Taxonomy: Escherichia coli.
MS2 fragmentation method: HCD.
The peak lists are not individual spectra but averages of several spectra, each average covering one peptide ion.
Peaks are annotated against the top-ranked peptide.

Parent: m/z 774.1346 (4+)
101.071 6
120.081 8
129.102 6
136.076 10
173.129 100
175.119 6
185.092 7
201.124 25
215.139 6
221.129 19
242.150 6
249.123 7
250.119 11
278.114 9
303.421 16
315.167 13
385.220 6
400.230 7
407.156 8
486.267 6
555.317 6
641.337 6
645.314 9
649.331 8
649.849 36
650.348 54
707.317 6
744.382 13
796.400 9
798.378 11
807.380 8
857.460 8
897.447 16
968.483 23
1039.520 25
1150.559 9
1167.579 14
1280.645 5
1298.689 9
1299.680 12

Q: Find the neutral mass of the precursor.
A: 3092.509 Da; that is (m/z − 1.00728) times 4.

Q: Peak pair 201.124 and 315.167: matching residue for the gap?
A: Between the peaks lies a gap of 114.043, matching asparagine (N), for which the residue mass is 114.043.

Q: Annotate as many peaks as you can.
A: {"y3": 385.220, "y4": 486.267, "y5": 649.331, "y6": 796.400, "y7": 897.447, "y8": 968.483, "y9": 1039.520, "y10": 1167.579, "b2": 201.124, "b3": 315.167, "b14²⁺": 807.380, "y1-H2O": 129.102, "y10-NH3": 1150.559, "a2": 173.129, "TL internal": 215.139, "TF-CO internal": 221.129, "LQ internal": 242.150, "TF internal": 249.123, "NY-CO internal": 250.119, "NY internal": 278.114, "NYE internal": 407.156, "imm(Q)": 101.071, "imm(F)": 120.081, "imm(Y)": 136.076}

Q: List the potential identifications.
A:
1. SINYELGTRYETADVTLQAATFYTHTK, probability 99%

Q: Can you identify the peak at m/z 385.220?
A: What appears at m/z 385.220 is y3, namely the last 3 residues (HTK), charge 1+.